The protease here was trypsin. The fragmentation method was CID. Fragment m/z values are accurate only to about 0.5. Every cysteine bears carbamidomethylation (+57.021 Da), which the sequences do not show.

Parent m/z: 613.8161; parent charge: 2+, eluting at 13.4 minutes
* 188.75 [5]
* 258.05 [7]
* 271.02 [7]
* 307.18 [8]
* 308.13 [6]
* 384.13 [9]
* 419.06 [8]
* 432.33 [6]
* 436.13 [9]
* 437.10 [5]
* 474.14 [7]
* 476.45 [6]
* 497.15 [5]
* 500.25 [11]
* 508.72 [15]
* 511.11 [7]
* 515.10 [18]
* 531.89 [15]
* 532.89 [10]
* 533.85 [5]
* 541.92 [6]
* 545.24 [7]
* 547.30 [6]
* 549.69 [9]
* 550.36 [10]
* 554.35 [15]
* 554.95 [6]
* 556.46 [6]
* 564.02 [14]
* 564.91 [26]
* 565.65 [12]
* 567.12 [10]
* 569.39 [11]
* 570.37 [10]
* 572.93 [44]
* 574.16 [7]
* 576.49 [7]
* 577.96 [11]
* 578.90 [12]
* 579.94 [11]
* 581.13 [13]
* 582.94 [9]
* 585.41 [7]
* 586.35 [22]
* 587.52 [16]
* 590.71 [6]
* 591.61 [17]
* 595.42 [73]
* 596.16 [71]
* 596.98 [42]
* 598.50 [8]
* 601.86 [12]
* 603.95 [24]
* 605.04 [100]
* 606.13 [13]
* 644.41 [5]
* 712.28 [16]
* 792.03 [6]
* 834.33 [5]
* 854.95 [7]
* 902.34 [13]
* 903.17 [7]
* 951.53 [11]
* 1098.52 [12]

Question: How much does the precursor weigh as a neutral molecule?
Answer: 1225.618 Da, where the mass equals 2 times (m/z − 1.00728).

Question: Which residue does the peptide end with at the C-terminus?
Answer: It is lysine (K).

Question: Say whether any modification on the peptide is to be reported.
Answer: The answer is no.

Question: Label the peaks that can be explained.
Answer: 515.10 -> y5 | 644.41 -> y6 | 902.34 -> y8 | 1098.52 -> y10 | 549.69 -> y10²⁺ | 712.28 -> b6 | 951.53 -> b9 | 497.15 -> y5-H2O | 307.18 -> b3-H2O | 436.13 -> b4-H2O | 605.04 -> precursor-H2O²⁺ | 903.17 -> y8 13C

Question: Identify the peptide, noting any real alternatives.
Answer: KPVEEEPAAEK [98%]

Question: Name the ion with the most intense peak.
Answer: At m/z 605.04 the ion is precursor-H2O²⁺, which denotes the whole peptide after loss of water.

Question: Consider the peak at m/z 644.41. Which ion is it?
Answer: The identity of the m/z 644.41 peak is y6: the last 6 residues (EPAAEK), charge 1+.

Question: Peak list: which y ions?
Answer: y5, y6, y8 and y10.